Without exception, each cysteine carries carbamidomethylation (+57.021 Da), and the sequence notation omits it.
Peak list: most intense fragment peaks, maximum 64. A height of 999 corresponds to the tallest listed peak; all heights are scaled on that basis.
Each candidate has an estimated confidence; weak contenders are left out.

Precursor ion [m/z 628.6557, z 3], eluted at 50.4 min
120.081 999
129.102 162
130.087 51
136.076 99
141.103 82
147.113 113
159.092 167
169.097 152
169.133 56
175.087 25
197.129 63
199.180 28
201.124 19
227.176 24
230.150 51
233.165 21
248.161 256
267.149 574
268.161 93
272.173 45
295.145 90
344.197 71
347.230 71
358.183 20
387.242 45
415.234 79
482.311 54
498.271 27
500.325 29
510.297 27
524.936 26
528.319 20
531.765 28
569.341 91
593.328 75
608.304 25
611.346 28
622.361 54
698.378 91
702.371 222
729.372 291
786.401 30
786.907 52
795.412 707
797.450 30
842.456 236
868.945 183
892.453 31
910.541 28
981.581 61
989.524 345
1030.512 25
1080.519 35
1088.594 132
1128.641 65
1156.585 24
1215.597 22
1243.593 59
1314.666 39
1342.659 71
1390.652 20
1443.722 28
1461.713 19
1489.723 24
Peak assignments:
| m/z | ion |
|---|---|
| 147.113 | y1 |
| 248.161 | y2 |
| 347.230 | y3 |
| 510.297 | y4 |
| 611.346 | y5 |
| 698.378 | y6 |
| 622.361 | y10++ |
| 702.371 | y11++ |
| 795.412 | y12++ |
| 868.945 | y13++ |
| 295.145 | b2 |
| 129.102 | y1-H2O |
| 130.087 | y1-NH3 |
| 230.150 | y2-H2O |
| 593.328 | y5-H2O |
| 786.401 | y12-H2O++ |
| 786.907 | y12-NH3++ |
| 267.149 | a2 |
| 199.180 | int(LL-CO) |
| 201.124 | int(LS) |
| 227.176 | int(LL) |
| 120.081 | immonium F |
| 136.076 | immonium Y |
| 159.092 | immonium W |
Candidate peptides:
1. FFWCYRLLSTYVTK - 99%
Formula: C92H130N20O21S | Theoretical neutral mass: 1882.9440 Da | Precursor mass error: +0.7 ppm | Share of listed intensity explained: 61% | Bonds covered: 10 of 13 | Observed mass: 1882.945 Da

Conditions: Recorded for this sample: run type: standard. Fragmentation was done with HCD. The peptides are synthetic standards.